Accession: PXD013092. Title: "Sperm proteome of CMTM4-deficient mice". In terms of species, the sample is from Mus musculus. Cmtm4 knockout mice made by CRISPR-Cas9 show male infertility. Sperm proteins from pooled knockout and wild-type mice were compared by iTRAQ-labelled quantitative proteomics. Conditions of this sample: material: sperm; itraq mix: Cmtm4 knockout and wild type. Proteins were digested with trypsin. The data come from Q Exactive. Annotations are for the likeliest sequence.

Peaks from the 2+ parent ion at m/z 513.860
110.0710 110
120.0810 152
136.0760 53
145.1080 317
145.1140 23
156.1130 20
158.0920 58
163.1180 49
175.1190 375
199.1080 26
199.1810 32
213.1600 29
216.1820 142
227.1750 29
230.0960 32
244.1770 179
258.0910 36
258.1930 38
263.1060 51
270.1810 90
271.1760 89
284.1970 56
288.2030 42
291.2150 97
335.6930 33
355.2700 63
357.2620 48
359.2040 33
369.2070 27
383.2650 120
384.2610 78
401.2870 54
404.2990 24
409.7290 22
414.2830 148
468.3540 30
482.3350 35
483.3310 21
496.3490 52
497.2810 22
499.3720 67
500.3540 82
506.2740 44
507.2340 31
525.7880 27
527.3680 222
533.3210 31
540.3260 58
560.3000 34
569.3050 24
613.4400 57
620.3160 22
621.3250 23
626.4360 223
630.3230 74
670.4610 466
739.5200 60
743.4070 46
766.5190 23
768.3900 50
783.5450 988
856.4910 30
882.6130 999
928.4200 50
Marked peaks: 175.1190 -> y1 +R | 288.2030 -> y2 +L | 401.2870 -> y3 +L | 500.3540 -> y4 +V | 613.4400 -> y5 +L | 670.4610 -> y6 +G | 783.5450 -> y7 +L | 244.1770 -> b1 +(itraq4)-V | 357.2620 -> b2 +L | 414.2830 -> b3 +G | 527.3680 -> b4 +L | 626.4360 -> b5 +V | 739.5200 -> b6 +L | 158.0920 -> y1-NH3 | 271.1760 -> y2-NH3 | 384.2610 -> y3-NH3 | 483.3310 -> y4-NH3 | 766.5190 -> y7-NH3 | 216.1820 -> a1 | 499.3720 -> a4 | 199.1810 -> internal-LL-CO | 213.1600 -> internal-LV | 227.1750 -> internal-LL | 270.1810 -> internal-GLV | 284.1970 -> internal-LGL | 383.2650 -> internal-LGLV | 145.1080 -> intact tag
Match: (itraq4)-VLGLVLLR
Match probability: 99%
Alternatives: nothing close
Modifications: an iTRAQ 4-plex tag on the N-terminus
Monoisotopic mass: 1025.7083 Da
Matched intensity: 61%
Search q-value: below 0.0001
Precursor neutral mass: 1025.705 Da
Residues whose order the peaks leave open: none